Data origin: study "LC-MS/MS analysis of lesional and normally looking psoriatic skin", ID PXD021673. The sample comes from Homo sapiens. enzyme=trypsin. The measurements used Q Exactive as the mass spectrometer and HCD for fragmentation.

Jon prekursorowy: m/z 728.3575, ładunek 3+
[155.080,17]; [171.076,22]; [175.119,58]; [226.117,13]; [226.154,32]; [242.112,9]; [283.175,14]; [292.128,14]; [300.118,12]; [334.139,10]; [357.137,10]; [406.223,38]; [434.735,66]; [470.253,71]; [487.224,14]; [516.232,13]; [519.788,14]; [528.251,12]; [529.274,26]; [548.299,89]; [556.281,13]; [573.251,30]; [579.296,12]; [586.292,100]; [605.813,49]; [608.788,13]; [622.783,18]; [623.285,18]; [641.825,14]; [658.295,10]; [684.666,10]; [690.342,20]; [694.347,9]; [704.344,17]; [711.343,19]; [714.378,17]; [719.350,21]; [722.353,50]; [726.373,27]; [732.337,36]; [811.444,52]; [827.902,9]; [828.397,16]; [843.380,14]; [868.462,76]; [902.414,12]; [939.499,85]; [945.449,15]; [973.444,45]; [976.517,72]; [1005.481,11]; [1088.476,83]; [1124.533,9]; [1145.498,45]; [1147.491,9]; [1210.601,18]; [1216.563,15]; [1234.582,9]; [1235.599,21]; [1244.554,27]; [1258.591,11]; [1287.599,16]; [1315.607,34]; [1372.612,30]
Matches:
* GGP(+15.99)GSRGFP(+15.99)GADGVAGPKGPAGER - 0.65
* none of these - 0.35
Observed mass: 2182.051 Da
Annotated peaks:
- int. GP, 155.08
- int. GP(+15.99), 171.08
- y1+, 175.12
- int. AGP, 226.12
- int. PK, 226.15
- int. P(+15.99)GA, 242.11
- int. GPK, 283.18
- int. P(+15.99)GAD, 357.14
- y8++, 406.22
- y9++, 434.74
- y10++, 470.25
- b11++, 487.22
- y11++, 519.79
- b6+, 528.25
- y5+, 529.27
- y12++, 548.30
- b13++, 573.25
- y6+, 586.29
- y13++, 605.81
- b14++, 622.78
- b14++ M+1, 623.29
- b15++, 658.30
- y22+++, 690.34
- a8+, 704.34
- y7+, 714.38
- parent-H2O+++, 722.35
- y16++, 726.37
- b8+, 732.34
- y8+, 811.44
- b19++, 827.90
- y18++, 828.40
- y9+, 868.46
- b10+, 902.41
- y10+, 939.50
- a11+, 945.45
- b11+, 973.44
- b12+, 1088.48
- b13+, 1145.50
- y13+, 1210.60
- a14+, 1216.56
- b14+, 1244.55
- a15+, 1287.60
- b15+, 1315.61
- b16+, 1372.61